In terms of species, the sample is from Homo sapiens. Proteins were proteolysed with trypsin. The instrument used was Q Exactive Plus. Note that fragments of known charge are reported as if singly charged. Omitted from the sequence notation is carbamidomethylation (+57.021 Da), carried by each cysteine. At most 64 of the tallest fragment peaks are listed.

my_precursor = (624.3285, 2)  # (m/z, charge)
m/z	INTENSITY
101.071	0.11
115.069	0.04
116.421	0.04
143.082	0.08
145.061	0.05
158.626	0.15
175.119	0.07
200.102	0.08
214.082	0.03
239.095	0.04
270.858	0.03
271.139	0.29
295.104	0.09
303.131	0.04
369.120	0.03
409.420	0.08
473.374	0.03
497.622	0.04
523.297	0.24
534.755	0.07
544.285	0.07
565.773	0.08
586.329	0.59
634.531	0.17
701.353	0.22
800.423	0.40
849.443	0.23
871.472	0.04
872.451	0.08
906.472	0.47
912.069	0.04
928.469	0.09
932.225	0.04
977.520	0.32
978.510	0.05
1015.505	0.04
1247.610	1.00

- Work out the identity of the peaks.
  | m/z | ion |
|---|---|
| 175.119 | y1+ |
| 523.297 | y5+ |
| 849.443 | y8+ |
| 906.472 | y9+ |
| 977.520 | y10+ |
| 143.082 | b2+ |
| 271.139 | b3+ |
| 544.285 | y11-H2O++ |
| 101.071 | immonium Q |

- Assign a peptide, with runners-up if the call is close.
  1. AAQAGPTQPGPPR, probability 99%

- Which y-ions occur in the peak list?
  y1, y5, y8, y9 and y10.

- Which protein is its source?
  PHD finger protein 23 (PHF23, Q9BUL5), residues 101 to 113.